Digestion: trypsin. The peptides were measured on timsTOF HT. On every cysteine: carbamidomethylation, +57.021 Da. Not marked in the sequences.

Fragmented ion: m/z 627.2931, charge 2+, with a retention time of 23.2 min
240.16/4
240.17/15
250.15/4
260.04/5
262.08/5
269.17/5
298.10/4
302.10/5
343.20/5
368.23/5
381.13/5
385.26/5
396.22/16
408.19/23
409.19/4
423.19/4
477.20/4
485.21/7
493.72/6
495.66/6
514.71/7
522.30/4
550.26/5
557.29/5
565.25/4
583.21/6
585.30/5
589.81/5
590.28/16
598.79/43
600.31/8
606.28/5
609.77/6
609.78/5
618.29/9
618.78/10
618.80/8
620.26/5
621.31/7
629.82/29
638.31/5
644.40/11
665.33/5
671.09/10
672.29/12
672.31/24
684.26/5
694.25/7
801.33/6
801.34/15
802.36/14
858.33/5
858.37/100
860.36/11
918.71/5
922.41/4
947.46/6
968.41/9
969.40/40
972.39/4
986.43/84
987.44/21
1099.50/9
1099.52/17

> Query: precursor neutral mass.
Applying (m/z − 1.00728) × 2 yields 1252.572 Da.

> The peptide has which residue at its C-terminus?
K (lysine).

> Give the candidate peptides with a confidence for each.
{"GPIQGETYTCK": "99%"}

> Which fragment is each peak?
y3: 408.19
y5: 672.31
y6: 801.34
y7: 858.37
y8: 986.43
y8(2+): 493.72
y9: 1099.50
y9(2+): 550.26
y10(2+): 598.79
b4: 396.22
b9: 947.46
y8-H2O: 968.41
y8-NH3: 969.40
y10-NH3(2+): 590.28
b3-H2O: 250.15
b6-NH3: 565.25
b7-H2O: 665.33
a3: 240.17
a4: 368.23
prec-H2O(2+): 618.29
prec-NH3(2+): 618.78

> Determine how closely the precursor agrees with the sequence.
The expected m/z is 627.2952, making the error -3.3 ppm.